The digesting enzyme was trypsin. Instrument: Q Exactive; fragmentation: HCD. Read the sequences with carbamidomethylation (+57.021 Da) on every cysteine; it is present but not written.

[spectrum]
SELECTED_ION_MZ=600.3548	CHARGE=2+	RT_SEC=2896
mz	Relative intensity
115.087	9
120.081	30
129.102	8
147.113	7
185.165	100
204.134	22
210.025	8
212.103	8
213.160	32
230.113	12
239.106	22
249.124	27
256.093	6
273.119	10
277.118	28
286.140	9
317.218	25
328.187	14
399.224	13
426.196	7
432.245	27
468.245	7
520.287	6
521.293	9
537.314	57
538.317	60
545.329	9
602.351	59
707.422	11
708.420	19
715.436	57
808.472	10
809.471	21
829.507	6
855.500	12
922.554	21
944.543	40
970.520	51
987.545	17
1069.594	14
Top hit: IVDR(+0.98)LGIDLGK 90%
Modifications: citrullination on R4 | Elemental formula: C53H94N14O17 | Monoisotopic mass: 1198.6921 Da | Cleavages seen: 9 of 10 | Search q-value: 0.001 | Neutral mass: 1198.695 Da | Residues the ladder does not order: I1-V2
Assignments:
129.102 → y1-H2O
147.113 → y1
185.165 → a2
204.134 → y2
213.160 → b2
273.119 → internal-DR(+0.98)
286.140 → internal-GID
317.218 → y3
328.187 → b3
399.224 → internal-LGID
432.245 → y4
468.245 → b4-NH3
545.329 → y5
602.351 → y6
715.436 → y7
855.500 → y8-NH3
970.520 → y9-NH3
987.545 → y9
1069.594 → y10-NH3